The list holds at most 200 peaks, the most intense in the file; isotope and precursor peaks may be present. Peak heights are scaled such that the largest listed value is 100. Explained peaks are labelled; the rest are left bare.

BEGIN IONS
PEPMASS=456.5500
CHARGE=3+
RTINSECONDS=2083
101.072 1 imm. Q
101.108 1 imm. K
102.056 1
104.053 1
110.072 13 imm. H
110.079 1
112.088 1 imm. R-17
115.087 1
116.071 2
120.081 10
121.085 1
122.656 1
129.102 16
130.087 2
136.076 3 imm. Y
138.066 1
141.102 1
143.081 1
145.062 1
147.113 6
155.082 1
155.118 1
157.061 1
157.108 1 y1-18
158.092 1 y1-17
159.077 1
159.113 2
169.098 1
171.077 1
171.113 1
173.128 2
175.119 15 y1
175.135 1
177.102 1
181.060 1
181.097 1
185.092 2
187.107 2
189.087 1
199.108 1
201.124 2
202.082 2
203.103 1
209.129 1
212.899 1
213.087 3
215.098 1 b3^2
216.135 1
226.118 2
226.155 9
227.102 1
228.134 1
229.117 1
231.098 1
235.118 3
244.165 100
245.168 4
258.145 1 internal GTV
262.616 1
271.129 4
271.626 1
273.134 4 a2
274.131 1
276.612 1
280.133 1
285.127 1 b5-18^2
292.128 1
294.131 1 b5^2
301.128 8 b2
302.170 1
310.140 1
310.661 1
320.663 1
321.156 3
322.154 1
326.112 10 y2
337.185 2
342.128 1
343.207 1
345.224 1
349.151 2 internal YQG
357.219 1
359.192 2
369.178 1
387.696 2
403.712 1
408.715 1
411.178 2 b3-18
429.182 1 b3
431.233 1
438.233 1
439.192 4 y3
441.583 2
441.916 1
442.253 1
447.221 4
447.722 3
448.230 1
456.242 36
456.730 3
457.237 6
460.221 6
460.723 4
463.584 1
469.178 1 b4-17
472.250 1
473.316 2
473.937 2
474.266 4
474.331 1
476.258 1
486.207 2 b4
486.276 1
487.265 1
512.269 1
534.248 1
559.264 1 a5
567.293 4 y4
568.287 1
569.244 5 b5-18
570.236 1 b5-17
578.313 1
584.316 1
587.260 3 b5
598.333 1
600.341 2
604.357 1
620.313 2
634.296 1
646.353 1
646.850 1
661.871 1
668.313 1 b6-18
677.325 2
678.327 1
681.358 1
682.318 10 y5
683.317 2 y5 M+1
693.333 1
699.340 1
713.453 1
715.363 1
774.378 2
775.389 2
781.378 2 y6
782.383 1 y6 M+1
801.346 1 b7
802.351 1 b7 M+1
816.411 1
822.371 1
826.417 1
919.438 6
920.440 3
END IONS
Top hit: HYQGTVDKLC[+47.9847]R (fairly confident)
Modified residues: trioxidation on C10
Monoisotopic mass: 1366.6299 Da
Precursor mass error: -1.3 ppm
Cleavages seen: 9 of 10
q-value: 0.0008
Source protein: Syntaxin-binding protein 1 (Stxbp1, O08599)
Residues: 357-367
Organism: Mus musculus
Neutral mass: 1366.628 Da
Order taken from the database: H1-Y2

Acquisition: The material is from Mus musculus. The sample: genotype: wild type; material: forebrain; extract: integral membrane fraction (carbonate-extracted); time: adult. Enzyme: trypsin.